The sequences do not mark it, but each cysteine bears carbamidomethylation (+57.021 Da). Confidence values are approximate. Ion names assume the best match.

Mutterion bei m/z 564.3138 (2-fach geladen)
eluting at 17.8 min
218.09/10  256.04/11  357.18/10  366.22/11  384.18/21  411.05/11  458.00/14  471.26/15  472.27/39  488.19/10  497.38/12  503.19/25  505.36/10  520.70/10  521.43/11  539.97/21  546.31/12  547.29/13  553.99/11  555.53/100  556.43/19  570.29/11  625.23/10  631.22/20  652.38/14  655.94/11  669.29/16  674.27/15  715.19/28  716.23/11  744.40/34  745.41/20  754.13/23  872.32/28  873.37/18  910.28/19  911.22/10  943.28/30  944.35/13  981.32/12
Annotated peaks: 218.09 = y2 | 503.19 = y4 | 631.22 = y5 | 744.40 = y6 | 872.32 = y8 | 943.28 = y9 | 472.27 = y9++ | 520.70 = y10++ | 256.04 = b3 | 384.18 = b5 | 625.23 = b7 | 910.28 = b9 | 981.32 = b10 | 555.53 = precursor-H2O++ | 745.41 = y6 isotope | 873.37 = y8 isotope | 911.22 = b9 isotope | 944.35 = y9 isotope
Possible sequences:
#1 SPAGALQWVAK [high]
Modifications: none; Molecular formula: C52H82N14O14; Theoretical neutral mass: 1126.6135 Da; Precursor error: -0.4 ppm; Matched intensity: 58%; Cleavages seen: 8 of 10; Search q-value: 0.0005; Precursor neutral mass: 1126.613 Da; Order not fixed by the main ion series: G4-A5, W8-V9

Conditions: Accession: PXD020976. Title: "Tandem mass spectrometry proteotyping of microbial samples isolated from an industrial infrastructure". For digestion, trypsin was used. Acquired on LTQ Orbitrap. Fragment m/z values are accurate only to about 0.5.